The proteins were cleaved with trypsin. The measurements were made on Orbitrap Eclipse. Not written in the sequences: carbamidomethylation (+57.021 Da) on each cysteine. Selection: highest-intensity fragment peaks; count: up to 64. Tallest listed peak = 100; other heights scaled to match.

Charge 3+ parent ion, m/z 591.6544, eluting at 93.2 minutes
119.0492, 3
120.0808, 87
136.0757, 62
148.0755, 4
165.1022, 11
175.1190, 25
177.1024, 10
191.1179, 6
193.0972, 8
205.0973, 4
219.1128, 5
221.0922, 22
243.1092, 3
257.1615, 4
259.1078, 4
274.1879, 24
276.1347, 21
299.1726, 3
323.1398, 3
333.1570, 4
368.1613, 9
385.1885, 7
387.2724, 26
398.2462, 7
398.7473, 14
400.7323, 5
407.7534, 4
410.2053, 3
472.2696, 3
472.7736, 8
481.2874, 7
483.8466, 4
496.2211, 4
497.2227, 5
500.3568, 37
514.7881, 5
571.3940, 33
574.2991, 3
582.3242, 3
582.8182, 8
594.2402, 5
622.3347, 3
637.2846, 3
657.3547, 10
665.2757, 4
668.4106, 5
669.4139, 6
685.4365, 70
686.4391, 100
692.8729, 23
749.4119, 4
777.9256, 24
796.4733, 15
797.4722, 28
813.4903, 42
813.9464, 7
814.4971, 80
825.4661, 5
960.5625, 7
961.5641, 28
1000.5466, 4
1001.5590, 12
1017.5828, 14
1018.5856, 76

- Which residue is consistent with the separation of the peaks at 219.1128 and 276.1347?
  The spacing comes out at 57.0219. That corresponds to glycine (G), residue mass 57.0215.

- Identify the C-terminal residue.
  R (arginine).

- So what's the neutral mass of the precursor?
  Subtract 1.00728 from the m/z and multiply the result by 3: 1771.941 Da.

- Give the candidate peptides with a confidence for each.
  FAGLAAVDLDRPMAAVR (confidence 0.99)

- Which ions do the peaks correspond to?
  175.1190,y(1)
274.1879,y(2)
400.7323,y(7)(2+)
514.7881,y(9)(2+)
657.3547,y(12)(2+)
692.8729,y(13)(2+)
749.4119,y(14)(2+)
777.9256,y(15)(2+)
219.1128,b(2)
276.1347,b(3)
257.1615,y(2)-17
191.1179,a(2)
120.0808,imm(F)

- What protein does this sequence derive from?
  Conserved protein (Rv3510c, I6Y3Q7), residues 83 to 99.

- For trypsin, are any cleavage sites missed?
  No, none.

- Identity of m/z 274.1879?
  The ion at m/z 274.1879 is y(2), corresponding to the last 2 residues (VR), charge 1+.

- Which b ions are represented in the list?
  b2 and b3.